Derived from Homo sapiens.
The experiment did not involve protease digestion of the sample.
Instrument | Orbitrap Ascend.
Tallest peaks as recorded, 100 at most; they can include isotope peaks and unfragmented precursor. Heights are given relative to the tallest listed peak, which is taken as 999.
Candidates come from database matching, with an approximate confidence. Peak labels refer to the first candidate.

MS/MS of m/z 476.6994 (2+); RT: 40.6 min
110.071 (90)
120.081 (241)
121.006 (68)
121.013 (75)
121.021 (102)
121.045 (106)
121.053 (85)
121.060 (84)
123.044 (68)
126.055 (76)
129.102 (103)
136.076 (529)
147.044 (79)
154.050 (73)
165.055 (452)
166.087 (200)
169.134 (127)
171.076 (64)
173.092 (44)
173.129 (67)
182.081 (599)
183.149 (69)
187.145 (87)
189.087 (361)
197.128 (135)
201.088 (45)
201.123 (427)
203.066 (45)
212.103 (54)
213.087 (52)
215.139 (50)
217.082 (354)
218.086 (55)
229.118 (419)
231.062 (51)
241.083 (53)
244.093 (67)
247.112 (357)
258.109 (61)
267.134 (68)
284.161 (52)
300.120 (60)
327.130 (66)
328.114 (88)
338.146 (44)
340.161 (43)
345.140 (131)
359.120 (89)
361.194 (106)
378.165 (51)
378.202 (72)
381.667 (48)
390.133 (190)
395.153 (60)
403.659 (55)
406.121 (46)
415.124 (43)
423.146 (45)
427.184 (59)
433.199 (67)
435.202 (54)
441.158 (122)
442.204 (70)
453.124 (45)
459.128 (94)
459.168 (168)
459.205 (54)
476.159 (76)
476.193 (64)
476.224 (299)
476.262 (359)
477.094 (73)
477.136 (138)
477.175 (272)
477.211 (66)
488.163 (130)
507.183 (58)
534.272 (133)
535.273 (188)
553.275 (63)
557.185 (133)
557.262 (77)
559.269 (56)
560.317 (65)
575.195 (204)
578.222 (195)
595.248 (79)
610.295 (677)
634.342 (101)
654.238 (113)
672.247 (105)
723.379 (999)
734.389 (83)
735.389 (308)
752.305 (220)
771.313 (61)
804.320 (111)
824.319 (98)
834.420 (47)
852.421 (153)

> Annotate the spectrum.
182.081: y1; 378.202: y3; 231.062: b2; 359.120: b3; 488.163: b4; 575.195: b5; 672.247: b6; 771.313: b7; 557.185: b5-18; 654.238: b6-18; 203.066: a2; 136.076: Y immonium

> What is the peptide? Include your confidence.
DDQESPVY - 0.99

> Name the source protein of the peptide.
Paired amphipathic helix protein Sin3a (SIN3A, Q96ST3), residues 6 to 13.